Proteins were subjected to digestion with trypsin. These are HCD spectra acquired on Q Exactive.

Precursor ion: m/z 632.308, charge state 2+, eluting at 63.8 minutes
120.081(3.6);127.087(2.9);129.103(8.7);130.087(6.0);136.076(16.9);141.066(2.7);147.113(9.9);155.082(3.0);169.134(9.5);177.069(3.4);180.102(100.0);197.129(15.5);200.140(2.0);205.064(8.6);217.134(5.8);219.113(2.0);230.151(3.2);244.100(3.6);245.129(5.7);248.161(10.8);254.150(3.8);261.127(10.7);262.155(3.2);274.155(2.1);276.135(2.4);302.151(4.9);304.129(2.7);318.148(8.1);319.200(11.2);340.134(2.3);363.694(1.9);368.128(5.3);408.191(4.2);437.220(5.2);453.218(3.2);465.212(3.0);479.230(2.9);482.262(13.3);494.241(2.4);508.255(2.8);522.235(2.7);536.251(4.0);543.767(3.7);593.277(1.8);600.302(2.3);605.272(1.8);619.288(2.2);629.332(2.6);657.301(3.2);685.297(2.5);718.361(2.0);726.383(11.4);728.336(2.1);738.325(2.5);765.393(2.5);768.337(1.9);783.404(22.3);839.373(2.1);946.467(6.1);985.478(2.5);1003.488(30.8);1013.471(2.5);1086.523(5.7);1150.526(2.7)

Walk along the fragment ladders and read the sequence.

The neutral mass calculated from the precursor m/z 632.308 and charge 2+ is 1262.601 Da.

The y series is read from the C-terminus and starts from water plus a proton (19.018):
y1 147.113: +128.095 = K
y2 248.161: +101.048 = T
y3 319.200: +71.039 = A
y4 482.262: +163.062 = Y
y5 629.332: +147.070 = F
y6 726.383: +97.051 = P
y7 783.404: +57.021 = G
y8 946.467: +163.063 = Y
y9 1003.488: +57.021 = G
y10 1150.526: +147.038 = M(+15.99)
From the last y ion to the intact peptide (MH+): 113.08 = L/I

b series, read from the N-terminus, starting from a proton (1.007):
b2 261.127: +260.120 = a gap that may be L/I + M(+15.99), or P + Y (this step gives no order)
b3 318.148: +57.021 = G

The peptide in the match is IM[Oxidation]GYGPFYATK, at 1262.601 Da by calculation. Caveat: nothing in these steps tells L from I.

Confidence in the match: 99%
What each peak is: 120.081: imm(F) | 129.103: y1-H2O | 130.087: y1-NH3 | 136.076: imm(Y) | 147.113: y1 | 197.129: b2-CH4SO | 230.151: y2-H2O | 248.161: y2 | 254.150: b3-CH4SO | 261.127: b2 | 302.151: int(GPF) | 318.148: b3 | 319.200: y3 | 363.694: y6++ | 368.128: int(M[Oxidation]GY) | 408.191: int(PFY) | 465.212: int(YGPF) | 479.230: int(PFYA) | 482.262: y4 | 629.332: y5 | 718.361: b7-CH4SO | 726.383: y6 | 765.393: y7-H2O | 783.404: y7 | 946.467: y8 | 985.478: y9-H2O | 1003.488: y9 | 1086.523: y10-CH4SO | 1150.526: y10